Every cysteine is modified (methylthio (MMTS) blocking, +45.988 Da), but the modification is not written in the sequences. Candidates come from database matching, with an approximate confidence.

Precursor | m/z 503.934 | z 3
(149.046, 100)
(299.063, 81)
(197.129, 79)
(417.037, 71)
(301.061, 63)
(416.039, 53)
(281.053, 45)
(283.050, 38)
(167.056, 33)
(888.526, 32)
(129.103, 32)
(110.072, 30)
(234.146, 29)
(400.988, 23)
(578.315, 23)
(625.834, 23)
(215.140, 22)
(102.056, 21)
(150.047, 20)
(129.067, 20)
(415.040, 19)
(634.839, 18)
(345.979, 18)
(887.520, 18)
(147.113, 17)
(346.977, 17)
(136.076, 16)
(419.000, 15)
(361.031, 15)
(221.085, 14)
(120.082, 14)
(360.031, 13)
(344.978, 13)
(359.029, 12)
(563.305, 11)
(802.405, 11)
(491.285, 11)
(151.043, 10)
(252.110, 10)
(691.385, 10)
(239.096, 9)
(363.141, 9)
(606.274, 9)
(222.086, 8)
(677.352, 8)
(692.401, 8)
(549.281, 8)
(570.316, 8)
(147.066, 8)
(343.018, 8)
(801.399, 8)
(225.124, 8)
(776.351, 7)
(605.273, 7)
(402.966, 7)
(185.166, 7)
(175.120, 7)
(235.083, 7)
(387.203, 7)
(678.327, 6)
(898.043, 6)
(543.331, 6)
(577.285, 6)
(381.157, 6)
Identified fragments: {"102.056": "a(1)", "110.072": "H immonium", "129.103": "y(1)-H2O", "147.113": "y(1)", "215.140": "a(2)", "225.124": "b(2)-H2O", "234.146": "y(2)", "491.285": "y(5)", "578.315": "y(6)", "605.273": "b(5)-H2O", "801.399": "b(7)-H2O", "887.520": "y(9)"}
Shortlist:
#1 EIENHPVISGSISK, probability 90%
Modified residues: none | Formula: C65H108N18O23 | Calculated monoisotopic mass: 1508.7835 Da | Source protein: Intermembrane lipid transfer protein VPS13 (VPS13, Q07878) | Taxon: Saccharomyces cerevisiae

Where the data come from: Sample origin: Saccharomyces cerevisiae. Experimental condition: material: mitochondria; method: Orbitrap Exploris 480, DDA positive mode. Proteolysis was carried out with trypsin.